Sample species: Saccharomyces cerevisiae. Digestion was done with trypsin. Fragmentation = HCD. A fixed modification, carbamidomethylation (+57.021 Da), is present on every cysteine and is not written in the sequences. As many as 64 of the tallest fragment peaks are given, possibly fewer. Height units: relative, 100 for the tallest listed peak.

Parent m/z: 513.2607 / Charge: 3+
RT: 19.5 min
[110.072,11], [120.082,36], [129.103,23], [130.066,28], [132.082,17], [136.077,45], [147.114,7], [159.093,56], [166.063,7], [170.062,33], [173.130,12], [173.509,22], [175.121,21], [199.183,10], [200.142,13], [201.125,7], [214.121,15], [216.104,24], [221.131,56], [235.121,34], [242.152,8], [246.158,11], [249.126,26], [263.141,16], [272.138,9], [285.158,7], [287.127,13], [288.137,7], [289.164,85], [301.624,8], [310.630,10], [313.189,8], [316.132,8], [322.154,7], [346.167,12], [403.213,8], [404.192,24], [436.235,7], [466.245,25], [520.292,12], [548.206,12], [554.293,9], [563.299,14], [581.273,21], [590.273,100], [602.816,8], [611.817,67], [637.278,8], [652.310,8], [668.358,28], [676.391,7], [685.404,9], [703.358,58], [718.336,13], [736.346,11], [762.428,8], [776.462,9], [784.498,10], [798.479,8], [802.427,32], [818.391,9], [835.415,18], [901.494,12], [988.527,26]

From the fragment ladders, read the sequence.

The precursor at m/z 513.2607, charge 3+, has a neutral mass of 1536.760 Da.

y ions in order from the C-terminus, measured from water plus a proton (19.018):
y1 175.121: +156.103 = R
y2 289.164: +114.043 = N
y3 404.192: +115.028 = D
y4 590.273: +186.081 = W
y5 703.358: +113.085 = L/I
y6 802.427: +99.069 = V
y7 901.494: +99.067 = V
y8 988.527: +87.033 = S
Interval from the last y ion to the full peptide (MH+): 549.24 = a gap, not read here

Series: b; read from: N-terminus; start: a proton (1.007):
b2 316.132: +315.125 = possibly E + W
b? 637.278: +321.146 = a gap, not read here
b? 736.346: +99.068 = V
b? 835.415: +99.069 = V

Across the two ladders, b 316.132 to the complement of y 988.527: 234.12 = possibly A + Y, or F + S, or H + P

Reading, N- to C-terminus: (315.125 Da)(234.12 Da)SVVLWDNR (unresolved stretches are given as masses). L = Leu or Ile.

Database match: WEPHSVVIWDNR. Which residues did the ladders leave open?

315.125 Da is WE, whose residues add up to 315.122.
234.12 Da is PH, whose residues add up to 234.112.
The whole peptide comes to 1536.747 Da, against 1536.760 measured.

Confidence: 0.99
Ion assignments:
- H immonium, 110.072
- W immonium, 159.093
- y1, 175.121
- int. PH, 235.121
- y2-NH3, 272.138
- y4-NH3 2+, 287.127
- a2, 288.137
- y2, 289.164
- b2, 316.132
- int. PHS, 322.154
- y3, 404.192
- int. PHSVV, 520.292
- y9-H2O 2+, 554.293
- y9 2+, 563.299
- y4, 590.273
- y10-H2O 2+, 602.816
- b5, 637.278
- y5, 703.358
- b6-H2O, 718.336
- b6, 736.346
- y6, 802.427
- b7, 835.415
- y7, 901.494
- y8, 988.527